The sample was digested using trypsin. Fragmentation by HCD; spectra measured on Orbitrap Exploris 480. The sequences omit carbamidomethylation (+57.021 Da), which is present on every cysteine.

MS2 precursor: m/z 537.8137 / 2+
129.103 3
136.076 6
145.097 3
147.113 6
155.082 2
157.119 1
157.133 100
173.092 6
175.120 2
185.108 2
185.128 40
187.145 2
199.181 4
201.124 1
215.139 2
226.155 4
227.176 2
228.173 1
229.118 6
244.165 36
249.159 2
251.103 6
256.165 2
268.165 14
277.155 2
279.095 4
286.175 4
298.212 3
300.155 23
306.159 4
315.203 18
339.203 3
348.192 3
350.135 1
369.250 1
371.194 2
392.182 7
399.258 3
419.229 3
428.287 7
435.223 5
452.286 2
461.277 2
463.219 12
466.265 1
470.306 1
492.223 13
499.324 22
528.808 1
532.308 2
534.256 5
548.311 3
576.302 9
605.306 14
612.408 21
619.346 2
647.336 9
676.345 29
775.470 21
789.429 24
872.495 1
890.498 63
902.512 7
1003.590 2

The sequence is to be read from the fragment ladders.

Neutral precursor mass: 1073.613 Da, from m/z 537.8137 at charge 2+.

In the y series, reading runs from the C-terminus and begins at water plus a proton (19.018):
y1 147.113: +128.095 = K
y2 244.165: +97.052 = P
y3 315.203: +71.038 = A
y4 428.287: +113.084 = L/I
y5 499.324: +71.037 = A
y6 612.408: +113.084 = L/I
y7 775.470: +163.062 = Y
y8 890.498: +115.028 = D
y9 1003.590: +113.092 = L/I
Gap from the last y ion to MH+: 71.03 = A

b series (read from the N-terminus; start 1.007, a proton):
b2 185.128: +184.121 = a gap that may be A + L/I (this step gives no order)
b3 300.155: +115.027 = D
b4 463.219: +163.064 = Y
b5 576.302: +113.083 = L/I
b6 647.336: +71.034 = A

Peptide match ALDYIALAPK; calc. mass 1073.612 Da. The steps do not tell L from I, so the letters chosen there are not shown by the ladders.

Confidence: 99%
Fragment ions: 129.10 = y1-H2O, 136.08 = imm(Y), 147.11 = y1, 157.13 = a2, 185.13 = b2, 201.12 = internal-LD-CO, 226.16 = y2-H2O, 229.12 = internal-LD, 244.17 = y2, 249.16 = internal-YI-CO, 251.10 = internal-DY-CO, 256.17 = internal-ALA, 277.16 = internal-YI, 279.10 = internal-DY, 298.21 = internal-IAL, 300.16 = b3, 315.20 = y3, 348.19 = internal-YIA, 369.25 = internal-IALA, 392.18 = internal-LDY, 428.29 = y4, 435.22 = a4, 461.28 = internal-YIAL, 463.22 = b4, 499.32 = y5, 528.81 = prec-H2O++, 548.31 = a5, 576.30 = b5, 612.41 = y6, 619.35 = a6, 647.34 = b6, 775.47 = y7, 872.50 = y8-H2O, 890.50 = y8, 1003.59 = y9
Probable co-eluting peptide: ATILALGEMR [z=2] - 173.09 = b2, 175.12 = y1, 286.18 = b3, 306.16 = y2, 399.26 = b4, 492.22 = y4, 605.31 = y5, 676.35 = y6, 789.43 = y7, 902.51 = y8